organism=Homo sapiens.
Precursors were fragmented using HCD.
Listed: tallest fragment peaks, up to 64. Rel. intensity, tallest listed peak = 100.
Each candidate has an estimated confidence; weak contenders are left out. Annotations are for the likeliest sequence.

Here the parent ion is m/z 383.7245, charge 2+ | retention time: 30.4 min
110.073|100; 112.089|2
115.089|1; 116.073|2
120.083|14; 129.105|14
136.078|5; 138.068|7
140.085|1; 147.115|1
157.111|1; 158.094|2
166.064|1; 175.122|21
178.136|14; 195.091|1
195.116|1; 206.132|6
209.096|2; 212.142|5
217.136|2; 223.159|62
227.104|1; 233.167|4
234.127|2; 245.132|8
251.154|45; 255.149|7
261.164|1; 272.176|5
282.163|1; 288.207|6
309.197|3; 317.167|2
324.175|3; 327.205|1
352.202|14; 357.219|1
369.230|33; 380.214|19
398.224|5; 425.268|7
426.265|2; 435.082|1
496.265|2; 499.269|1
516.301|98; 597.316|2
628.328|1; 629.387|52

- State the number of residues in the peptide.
  Residues: 6.

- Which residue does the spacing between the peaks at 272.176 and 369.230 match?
  Gap: 97.054 | Match: proline (P) | Residue mass: 97.053

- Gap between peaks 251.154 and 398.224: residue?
  The separation is 147.070, consistent with phenylalanine (F) at residue mass 147.068.

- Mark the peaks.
  y1 +R at 175.122, y2 +P at 272.176, y3 +P at 369.230, y4 +F at 516.301, y5 +L at 629.387, b2 +HL at 251.154, b3 +F at 398.224, y1-H2O at 157.111, y1-NH3 at 158.094, y2-NH3 at 255.149, y3-NH3 at 352.202, y4-NH3 at 499.269, b3-H2O at 380.214, a2 at 223.159, int PP at 195.116, int FP-CO at 217.136, int LF-CO at 233.167, int FP at 245.132, int LF at 261.164, imm(H) at 110.073, imm(R-NH3) at 112.089, imm(F) at 120.083

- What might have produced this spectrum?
  HLFPPR
Reliability: confident, 99%